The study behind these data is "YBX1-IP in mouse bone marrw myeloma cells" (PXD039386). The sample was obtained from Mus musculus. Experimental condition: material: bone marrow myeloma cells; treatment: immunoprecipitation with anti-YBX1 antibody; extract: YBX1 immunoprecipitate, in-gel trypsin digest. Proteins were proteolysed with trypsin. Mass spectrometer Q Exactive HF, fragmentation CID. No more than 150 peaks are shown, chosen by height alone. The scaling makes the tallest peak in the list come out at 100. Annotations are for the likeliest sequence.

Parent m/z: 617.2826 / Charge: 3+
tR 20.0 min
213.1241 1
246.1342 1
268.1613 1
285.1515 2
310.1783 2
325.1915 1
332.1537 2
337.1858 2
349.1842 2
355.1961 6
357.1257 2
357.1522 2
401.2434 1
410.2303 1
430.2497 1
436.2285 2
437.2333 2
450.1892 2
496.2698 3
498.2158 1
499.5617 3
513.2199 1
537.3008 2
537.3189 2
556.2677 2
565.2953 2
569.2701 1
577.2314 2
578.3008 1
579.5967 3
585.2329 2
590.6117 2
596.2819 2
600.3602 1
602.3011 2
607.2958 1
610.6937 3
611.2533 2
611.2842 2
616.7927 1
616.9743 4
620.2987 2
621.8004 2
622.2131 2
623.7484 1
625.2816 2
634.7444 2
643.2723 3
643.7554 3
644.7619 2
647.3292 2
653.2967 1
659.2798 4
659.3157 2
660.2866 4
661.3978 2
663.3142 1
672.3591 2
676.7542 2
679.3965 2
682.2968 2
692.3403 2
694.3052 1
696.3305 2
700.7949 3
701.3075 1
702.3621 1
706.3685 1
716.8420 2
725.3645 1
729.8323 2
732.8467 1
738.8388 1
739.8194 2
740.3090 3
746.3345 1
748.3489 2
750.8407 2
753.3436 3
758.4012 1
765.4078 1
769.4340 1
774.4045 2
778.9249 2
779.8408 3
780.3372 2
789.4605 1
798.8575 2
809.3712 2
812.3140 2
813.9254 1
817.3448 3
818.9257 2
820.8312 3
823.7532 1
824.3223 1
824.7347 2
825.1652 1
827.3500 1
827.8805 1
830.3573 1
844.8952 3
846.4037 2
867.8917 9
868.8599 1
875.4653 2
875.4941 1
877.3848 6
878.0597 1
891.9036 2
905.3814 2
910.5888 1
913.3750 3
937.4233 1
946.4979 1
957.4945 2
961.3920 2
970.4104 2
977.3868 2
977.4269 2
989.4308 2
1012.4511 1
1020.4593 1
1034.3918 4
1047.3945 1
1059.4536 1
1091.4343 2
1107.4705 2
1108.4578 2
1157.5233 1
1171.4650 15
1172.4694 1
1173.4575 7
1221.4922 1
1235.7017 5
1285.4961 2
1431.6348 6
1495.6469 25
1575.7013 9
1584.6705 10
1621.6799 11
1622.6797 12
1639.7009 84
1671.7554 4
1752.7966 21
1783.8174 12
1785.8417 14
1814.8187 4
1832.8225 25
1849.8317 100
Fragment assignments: y3 349.1842; y5 659.2798; y7 817.3448; y8 977.3868; y9 1034.3918; y10 1171.4650; y11 1285.4961; y13 1495.6469; y15 1639.7009; y16 1752.7966; b3 268.1613; b4 355.1961; b9(2+) 437.2333; b12(2+) 596.2819; y3-17 332.1537; y6-64 696.3305; y9-64 970.4104; y10-64 1107.4705; y10-18(2+) 577.2314; y11-17(2+) 634.7444; y13-17(2+) 739.8194; y15-64 1575.7013; y15-18 1621.6799; y16-18(2+) 867.8917; b4-18 337.1858; p-18(3+) 611.2842; p 1849.8317; y10+i 1172.4694; y15-18+i 1622.6797
Leading candidate: PLGSPLNHGC[Carbamidomethyl]GTM[Oxidation]YSSR
Estimated confidence: very strong, 99%
Not ruled out: -
PTMs: carbamidomethylation on C10 and oxidation on M13
Molecular formula: C76H120N24O26S2
Monoisotopic mass: 1848.8247 Da
Explained intensity: 53%
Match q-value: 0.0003
Protein match: Keratin-associated protein 7-1 (Krtap7-1, Q9D3I6)
Protein positions: 35-51
Order not fixed by the main ion series: P5-L6, G11-T12, M13-Y14, S15-R17